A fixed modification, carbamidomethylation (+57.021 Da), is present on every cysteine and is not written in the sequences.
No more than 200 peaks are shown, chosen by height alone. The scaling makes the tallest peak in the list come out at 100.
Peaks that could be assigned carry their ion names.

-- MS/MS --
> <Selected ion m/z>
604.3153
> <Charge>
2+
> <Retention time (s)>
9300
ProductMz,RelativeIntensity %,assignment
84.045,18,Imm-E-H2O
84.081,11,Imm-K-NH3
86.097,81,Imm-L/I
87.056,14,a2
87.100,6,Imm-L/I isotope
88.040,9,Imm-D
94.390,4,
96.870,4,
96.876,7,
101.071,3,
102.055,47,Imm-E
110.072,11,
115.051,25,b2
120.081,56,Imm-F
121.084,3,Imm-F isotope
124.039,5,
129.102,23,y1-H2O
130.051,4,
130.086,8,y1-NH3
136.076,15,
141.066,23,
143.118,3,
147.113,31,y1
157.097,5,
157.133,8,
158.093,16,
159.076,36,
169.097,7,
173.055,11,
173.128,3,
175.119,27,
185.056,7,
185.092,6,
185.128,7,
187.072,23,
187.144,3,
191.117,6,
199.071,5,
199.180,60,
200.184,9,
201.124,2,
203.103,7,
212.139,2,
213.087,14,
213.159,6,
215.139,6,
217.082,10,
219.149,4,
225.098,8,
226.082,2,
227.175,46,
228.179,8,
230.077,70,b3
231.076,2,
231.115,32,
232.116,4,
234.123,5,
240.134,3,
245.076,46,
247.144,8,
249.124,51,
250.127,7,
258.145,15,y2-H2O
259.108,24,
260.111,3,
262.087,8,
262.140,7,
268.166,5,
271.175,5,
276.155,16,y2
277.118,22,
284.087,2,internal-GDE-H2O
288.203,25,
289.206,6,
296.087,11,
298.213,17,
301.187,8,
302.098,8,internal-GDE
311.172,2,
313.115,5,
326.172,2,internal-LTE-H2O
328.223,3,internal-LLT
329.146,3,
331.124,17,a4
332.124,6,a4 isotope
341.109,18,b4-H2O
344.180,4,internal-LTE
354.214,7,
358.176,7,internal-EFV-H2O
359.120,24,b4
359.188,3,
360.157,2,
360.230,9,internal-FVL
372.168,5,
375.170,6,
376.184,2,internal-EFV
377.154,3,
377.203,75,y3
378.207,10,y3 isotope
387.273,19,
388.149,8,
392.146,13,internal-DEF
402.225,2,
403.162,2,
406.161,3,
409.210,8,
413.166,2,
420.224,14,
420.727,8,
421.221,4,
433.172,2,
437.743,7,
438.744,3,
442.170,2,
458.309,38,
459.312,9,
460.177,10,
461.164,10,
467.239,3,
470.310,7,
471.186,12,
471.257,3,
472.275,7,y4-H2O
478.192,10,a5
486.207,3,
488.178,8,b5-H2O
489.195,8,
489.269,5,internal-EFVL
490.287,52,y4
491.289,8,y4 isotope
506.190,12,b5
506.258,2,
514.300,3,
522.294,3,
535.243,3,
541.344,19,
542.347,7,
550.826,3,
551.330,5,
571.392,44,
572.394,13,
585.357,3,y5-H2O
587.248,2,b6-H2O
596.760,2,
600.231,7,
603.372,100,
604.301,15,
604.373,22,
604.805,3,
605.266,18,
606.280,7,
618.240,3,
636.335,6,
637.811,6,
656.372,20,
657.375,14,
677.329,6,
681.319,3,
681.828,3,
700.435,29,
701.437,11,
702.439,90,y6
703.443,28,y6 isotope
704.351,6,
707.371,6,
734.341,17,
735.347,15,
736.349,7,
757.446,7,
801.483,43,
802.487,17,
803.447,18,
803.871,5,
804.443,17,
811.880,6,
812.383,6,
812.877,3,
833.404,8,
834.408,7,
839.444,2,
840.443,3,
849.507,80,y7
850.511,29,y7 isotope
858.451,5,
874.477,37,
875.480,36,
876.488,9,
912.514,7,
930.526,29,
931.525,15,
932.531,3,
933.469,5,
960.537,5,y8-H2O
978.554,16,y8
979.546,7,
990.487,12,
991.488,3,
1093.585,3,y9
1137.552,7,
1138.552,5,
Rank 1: GGDEFVLLTEK
Confidence in the match: almost certain, 99%
Modified residues: none; Cleavages seen: 8 of 10; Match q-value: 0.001; Specificity: one end was not made by the enzyme; Order taken from the database: V6-L7

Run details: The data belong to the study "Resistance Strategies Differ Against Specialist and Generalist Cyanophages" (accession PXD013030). The sample: organism: Synechococcus; treatment: cyanophage infection. Digestion: trypsin. Peptides were fragmented with HCD and the spectra were recorded on Q Exactive.